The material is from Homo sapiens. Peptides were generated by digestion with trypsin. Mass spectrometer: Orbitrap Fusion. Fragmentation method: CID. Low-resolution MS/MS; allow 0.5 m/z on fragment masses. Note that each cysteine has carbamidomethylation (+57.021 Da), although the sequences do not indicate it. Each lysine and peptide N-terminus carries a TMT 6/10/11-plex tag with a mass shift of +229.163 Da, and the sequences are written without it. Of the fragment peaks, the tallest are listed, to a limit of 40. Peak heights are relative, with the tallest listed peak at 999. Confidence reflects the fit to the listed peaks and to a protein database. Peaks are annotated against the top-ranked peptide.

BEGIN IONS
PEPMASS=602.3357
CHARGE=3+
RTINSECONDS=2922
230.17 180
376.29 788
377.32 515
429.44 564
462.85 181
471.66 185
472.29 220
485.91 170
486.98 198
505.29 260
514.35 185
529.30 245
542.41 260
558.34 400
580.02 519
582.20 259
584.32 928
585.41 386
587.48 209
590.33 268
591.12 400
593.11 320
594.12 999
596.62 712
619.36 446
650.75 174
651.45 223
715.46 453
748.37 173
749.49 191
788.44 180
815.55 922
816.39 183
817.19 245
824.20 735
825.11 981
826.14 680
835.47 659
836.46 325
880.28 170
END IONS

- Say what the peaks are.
  376.29 y1
505.29 y2
619.36 y3
748.37 y4
835.47 y5
582.20 y8^2
514.35 b2
429.44 b5^2
485.91 b6^2
529.30 b7^2
594.12 b8^2
650.75 b9^2
715.46 b10^2
596.62 p-18^3
836.46 y5 iso1

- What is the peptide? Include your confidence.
  RQQQSISENEK (prob. 99%)

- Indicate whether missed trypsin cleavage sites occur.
  The count is 1, after R1.